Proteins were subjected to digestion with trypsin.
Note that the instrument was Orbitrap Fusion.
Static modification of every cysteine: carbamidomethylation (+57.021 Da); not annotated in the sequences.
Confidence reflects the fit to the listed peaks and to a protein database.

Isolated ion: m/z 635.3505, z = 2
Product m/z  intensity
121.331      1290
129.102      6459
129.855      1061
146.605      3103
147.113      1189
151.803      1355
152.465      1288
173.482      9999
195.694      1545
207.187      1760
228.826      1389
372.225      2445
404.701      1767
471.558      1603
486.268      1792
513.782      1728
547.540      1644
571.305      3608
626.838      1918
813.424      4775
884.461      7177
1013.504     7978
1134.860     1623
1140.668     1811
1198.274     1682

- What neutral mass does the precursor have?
  That works out to 1268.686 Da: (m/z − 1.00728) × 2.

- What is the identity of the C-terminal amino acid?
  K, lysine.

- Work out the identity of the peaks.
  147.11 (y1); 372.23 (y4); 486.27 (y6); 813.42 (y11); 884.46 (y12); 1013.50 (y13); 571.31 (y14++); 129.10 (y1-H2O); 626.84 (p-NH3++)

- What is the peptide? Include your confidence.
  KKEAGGGGVGGPGAK [99%]

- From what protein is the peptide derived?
  SERPINE1 mRNA-binding protein 1 (SERBP1, Q8NC51), residues 38 to 52.

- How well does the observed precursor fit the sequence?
  The theoretical m/z is 635.3491, which gives an error of +2.2 ppm.

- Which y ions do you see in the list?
  y1, y4, y6, y11, y12, y13 and y14.

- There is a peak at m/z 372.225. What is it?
  Peak at m/z 372.225, assigned y4: the last 4 residues (PGAK), charge 1+.